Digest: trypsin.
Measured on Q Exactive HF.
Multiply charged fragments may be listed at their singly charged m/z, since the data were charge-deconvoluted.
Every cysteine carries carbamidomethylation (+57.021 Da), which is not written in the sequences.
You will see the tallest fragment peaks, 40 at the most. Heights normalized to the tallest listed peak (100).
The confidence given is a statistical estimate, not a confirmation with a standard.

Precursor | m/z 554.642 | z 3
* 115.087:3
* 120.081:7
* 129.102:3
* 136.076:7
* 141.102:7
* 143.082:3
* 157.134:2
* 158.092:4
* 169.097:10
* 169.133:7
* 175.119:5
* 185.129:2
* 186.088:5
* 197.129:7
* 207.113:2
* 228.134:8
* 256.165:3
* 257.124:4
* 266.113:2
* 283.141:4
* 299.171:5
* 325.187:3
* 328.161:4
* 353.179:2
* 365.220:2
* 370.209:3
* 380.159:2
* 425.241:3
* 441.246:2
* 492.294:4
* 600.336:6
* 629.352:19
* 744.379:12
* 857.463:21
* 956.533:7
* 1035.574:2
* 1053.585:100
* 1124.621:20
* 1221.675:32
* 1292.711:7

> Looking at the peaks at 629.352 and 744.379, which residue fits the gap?
Gap of 115.027 observed, consistent with residue mass 115.027 for aspartate (D).

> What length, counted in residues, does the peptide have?
The peptide has 16 residues.

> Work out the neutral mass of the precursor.
The neutral mass is 1660.904 Da, from (m/z − 1.00728) × 3.

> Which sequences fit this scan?
AAINAPAPVIDHGFLR, 99%

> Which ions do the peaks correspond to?
175.12: y1
492.29: y4
629.35: y5
744.38: y6
857.46: y7
956.53: y8
1053.59: y9
1124.62: y10
1221.68: y11
1292.71: y12
143.08: b2
256.17: b3
370.21: b4
441.25: b5
158.09: y1-17
1035.57: y9-18
353.18: b4-17
115.09: a2
141.10: int(AP-28)
157.13: int(AI-28)
169.10: int(AP)
169.13: int(PV-28)
185.13: int(AI)
186.09: int(NA)
197.13: int(PV)
228.13: int(IN)
283.14: int(NAP)
299.17: int(AIN)
365.22: int(PAPV)
425.24: int(PVID)
120.08: imm F